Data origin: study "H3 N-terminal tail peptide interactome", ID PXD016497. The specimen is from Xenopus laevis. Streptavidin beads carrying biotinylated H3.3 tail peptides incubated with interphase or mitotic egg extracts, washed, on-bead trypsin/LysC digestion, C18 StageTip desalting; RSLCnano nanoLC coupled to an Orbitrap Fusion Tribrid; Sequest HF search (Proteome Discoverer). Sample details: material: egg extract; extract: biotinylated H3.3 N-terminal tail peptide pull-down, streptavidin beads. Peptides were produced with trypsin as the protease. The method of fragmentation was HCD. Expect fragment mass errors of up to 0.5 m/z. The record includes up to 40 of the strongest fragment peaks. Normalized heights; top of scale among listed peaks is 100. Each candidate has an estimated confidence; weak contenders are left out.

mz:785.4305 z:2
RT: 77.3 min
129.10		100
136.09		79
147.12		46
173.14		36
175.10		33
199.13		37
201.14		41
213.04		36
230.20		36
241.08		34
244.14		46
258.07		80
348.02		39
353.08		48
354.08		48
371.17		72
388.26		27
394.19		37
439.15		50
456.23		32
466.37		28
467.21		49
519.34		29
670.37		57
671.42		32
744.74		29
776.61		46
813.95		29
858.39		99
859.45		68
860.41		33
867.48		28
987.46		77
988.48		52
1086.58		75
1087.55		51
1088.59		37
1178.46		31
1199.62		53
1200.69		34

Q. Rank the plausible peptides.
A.
  QEILVEPEIFGAPK - confident, 99%

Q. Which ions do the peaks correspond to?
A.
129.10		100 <y1-H2O>
136.09		79 <?>
147.12		46 <y1>
173.14		36 <?>
175.10		33 <?>
199.13		37 <?>
201.14		41 <?>
213.04		36 <?>
230.20		36 <a2>
241.08		34 <b2-NH3>
244.14		46 <y2>
258.07		80 <b2>
348.02		39 <?>
353.08		48 <b3-H2O>
354.08		48 <?>
371.17		72 <b3>
388.26		27 <?>
394.19		37 <?>
439.15		50 <?>
456.23		32 <a4>
466.37		28 <b4-H2O>
467.21		49 <b4-NH3>
519.34		29 <y5>
670.37		57 <?>
671.42		32 <?>
744.74		29 <?>
776.61		46 <precursor-H2O++>
813.95		29 <?>
858.39		99 <y8>
859.45		68 <y8 isotope>
860.41		33 <?>
867.48		28 <?>
987.46		77 <y9>
988.48		52 <y9 isotope>
1086.58		75 <y10>
1087.55		51 <y10 isotope>
1088.59		37 <?>
1178.46		31 <?>
1199.62		53 <y11>
1200.69		34 <y11 isotope>